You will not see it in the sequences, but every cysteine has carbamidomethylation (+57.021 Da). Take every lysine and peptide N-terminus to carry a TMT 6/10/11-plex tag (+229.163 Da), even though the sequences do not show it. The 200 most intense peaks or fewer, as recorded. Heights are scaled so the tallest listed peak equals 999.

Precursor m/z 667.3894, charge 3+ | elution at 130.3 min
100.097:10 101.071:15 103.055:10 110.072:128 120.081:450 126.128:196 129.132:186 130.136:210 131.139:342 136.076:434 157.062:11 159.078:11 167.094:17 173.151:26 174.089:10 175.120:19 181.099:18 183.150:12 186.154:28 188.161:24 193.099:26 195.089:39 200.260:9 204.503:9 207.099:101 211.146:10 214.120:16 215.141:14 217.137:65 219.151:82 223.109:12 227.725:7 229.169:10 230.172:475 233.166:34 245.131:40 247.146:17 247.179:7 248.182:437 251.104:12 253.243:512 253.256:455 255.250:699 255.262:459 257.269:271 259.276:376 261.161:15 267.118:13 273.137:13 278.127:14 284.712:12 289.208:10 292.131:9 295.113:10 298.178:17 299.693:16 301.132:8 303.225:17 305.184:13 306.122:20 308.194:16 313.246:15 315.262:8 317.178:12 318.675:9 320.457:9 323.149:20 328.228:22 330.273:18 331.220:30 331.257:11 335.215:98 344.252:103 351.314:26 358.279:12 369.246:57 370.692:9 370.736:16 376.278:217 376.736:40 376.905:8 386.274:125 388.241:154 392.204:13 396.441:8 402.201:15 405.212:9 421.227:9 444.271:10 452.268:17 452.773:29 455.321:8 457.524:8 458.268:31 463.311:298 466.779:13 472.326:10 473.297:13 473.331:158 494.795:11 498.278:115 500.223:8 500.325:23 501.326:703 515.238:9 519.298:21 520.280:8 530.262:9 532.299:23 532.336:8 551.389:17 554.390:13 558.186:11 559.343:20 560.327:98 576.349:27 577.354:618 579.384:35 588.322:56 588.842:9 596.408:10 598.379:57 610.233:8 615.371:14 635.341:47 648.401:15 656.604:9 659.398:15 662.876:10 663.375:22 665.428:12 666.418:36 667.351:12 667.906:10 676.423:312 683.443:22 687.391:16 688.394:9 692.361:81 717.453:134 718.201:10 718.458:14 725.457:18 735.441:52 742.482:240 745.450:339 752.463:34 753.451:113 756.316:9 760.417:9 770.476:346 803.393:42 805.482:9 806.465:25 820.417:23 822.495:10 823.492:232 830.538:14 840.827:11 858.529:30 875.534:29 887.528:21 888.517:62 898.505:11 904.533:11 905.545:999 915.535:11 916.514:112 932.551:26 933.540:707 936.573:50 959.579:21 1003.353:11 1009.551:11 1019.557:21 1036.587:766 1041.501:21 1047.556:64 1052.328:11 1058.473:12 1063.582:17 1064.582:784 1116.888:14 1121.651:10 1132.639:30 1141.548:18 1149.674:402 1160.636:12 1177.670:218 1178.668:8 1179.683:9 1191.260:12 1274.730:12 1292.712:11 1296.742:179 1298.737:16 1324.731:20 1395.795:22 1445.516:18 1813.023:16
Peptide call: RPLSSYMIFVNSK [secure, 99%]
Modifications: only the fixed ones
Elemental formula: C86[13C]8H152N20[15N]2O23S
Precursor error: +6.7 ppm
Share of listed intensity explained: 55%
Backbone bonds with an ion: 11 of 12
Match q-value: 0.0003
Taxon: Mytilus galloprovincialis
Precursor neutral mass: 1999.146 Da
Residues whose order the peaks leave open: P2-L3
Interpreted peaks: 120.08 immonium F, 126.13 reporter, 129.13 reporter, 130.14 reporter, 131.14 reporter, 136.08 immonium Y, 230.17 cleaved tag, 298.18 internal PLS, 358.28 a1, 376.28 y1, 376.74 b5-18(2+), 386.27 b1, 392.20 internal MIF, 458.27 b6-18(2+), 463.31 y2, 559.34 y3-18, 560.33 y3-17, 577.35 y3, 579.38 b3-17, 596.41 b3, 659.40 y4-17, 662.88 b9(2+), 665.43 b4-18, 676.42 y4, 683.44 b4, 742.48 a5, 752.46 b5-18, 753.45 b5-17, 760.42 b11-18(2+), 770.48 b5, 805.48 y5-18, 806.47 y5-17, 823.49 y5, 905.55 a6, 915.54 b6-18, 916.51 b6-17, 933.54 b6, 936.57 y6, 1036.59 a7, 1047.56 b7-17, 1064.58 b7, 1149.67 a8, 1160.64 b8-17, 1177.67 b8, 1178.67 b8 isotope, 1296.74 a9, 1324.73 b9

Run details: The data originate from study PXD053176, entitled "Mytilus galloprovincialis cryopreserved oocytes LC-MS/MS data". Species: Mytilus galloprovincialis. Sample details: material: oocytes; multiplexed conditions: seawater control, DMSO 1.5 M, ethylene glycol 1.5 M, each cryoprotectant with flash freezing or monitored slow freezing; fraction: 8. The protease here was trypsin. Instrument of acquisition: LTQ Orbitrap Elite.